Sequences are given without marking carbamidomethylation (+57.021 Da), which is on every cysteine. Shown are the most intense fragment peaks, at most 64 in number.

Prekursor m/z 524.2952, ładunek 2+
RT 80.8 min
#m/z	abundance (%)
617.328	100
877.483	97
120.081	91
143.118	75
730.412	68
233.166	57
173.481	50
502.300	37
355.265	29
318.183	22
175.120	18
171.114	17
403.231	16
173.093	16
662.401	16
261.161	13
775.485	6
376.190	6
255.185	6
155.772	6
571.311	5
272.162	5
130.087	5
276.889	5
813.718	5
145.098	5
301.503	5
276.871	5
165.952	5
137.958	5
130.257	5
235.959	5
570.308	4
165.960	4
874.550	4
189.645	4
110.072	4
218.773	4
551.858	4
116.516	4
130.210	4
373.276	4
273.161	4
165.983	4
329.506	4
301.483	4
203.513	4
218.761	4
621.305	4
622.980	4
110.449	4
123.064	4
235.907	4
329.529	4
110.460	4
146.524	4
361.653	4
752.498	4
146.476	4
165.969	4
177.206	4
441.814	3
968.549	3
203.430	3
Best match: GIFLDVVER, 99%
Modified residues: none; Monoisotopic mass: 1046.5760 Da; Bonds covered: 6 of 8; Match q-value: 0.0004; Source protein: Imidazole glycerol phosphate synthase subunit HisF (hisF, P62450); Observed mass: 1046.576 Da
Peaks accounted for:
immonium F 120.081
a2 143.118
b2 171.114
y1 175.120
internal IF-CO 233.166
internal IF 261.161
b3 318.183
internal FLD 376.190
y3 403.231
y4 502.300
y5 617.328
y6 730.412
y7 877.483

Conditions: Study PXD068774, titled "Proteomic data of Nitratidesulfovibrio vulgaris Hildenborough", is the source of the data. The sample analysed here came from Nitratidesulfovibrio vulgaris str. Hildenborough. The sample: strain: Hildenborough DSM 644; material: whole cell pellet; treatment: no sulfamethoxazole; dose: 0 µM; medium: hydrogen, acetate, sulfate; time: day 31, late stationary phase; extract: tryptic digest of crude extract. Enzyme used for proteolysis: trypsin. Acquisition: HCD on Orbitrap Fusion.